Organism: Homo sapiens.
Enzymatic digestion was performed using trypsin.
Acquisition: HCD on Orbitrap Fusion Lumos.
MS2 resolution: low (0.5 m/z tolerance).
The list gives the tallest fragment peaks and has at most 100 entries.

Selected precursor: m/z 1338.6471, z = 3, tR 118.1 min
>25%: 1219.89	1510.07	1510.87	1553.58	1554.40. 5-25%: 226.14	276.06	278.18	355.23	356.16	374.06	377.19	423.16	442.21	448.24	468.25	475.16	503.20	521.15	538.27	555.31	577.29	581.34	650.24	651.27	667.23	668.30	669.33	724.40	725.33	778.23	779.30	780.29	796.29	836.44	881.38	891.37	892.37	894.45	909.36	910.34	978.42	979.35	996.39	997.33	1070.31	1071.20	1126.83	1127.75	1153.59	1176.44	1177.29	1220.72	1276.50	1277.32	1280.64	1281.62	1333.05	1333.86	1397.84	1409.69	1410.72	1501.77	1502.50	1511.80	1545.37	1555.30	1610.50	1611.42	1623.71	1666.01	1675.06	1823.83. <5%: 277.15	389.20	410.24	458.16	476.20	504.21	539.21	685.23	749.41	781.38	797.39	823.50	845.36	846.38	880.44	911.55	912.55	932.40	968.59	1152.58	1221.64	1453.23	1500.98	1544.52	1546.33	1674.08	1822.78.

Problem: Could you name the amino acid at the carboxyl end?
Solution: That is lysine (K).

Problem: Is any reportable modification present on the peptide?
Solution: Yes: oxidation on M5.

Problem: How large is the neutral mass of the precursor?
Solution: That works out to 4012.919 Da: (m/z − 1.00728) × 3.

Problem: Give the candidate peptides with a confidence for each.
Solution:
#1 EEDFM(ox)QLSPQELISVISNDSLNVEKEEAVFEAVMK (prob. 99%)

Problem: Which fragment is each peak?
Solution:
ion	m/z
y(27)++	1510.07
y(28)++	1553.58
y(22)++	1219.89
b(5)	668.30
b(5)-H2O	650.24
y(19)++	1070.31
y(20)++	1126.83
y(6)	724.40
b(4)-H2O	503.20
y(23)++	1276.50
y(4)	448.24
b(7)	909.36
y(2)	278.18
b(5) isotope	669.33
b(7)-H2O	891.37
b(6)-H2O	778.23
b(6)	796.29
b(8)-NH3	979.35
b(8)-H2O	978.42
b(8)	996.39
b(4)	521.15
y(12) isotope	1410.72
y(8)	894.45
y(12)	1409.69
b(3)	374.06
y(5)	577.29
y(3)	377.19
y(6) isotope	725.33
y(16) isotope	1823.83
y(11)	1280.64
b(7) isotope	910.34
y(11) isotope	1281.62
b(8) isotope	997.33
y(10)	1152.58
y(16)	1822.78
b(4)-H2O isotope	504.21
b(6) isotope	797.39
y(7)	823.50
y(30)++	1674.08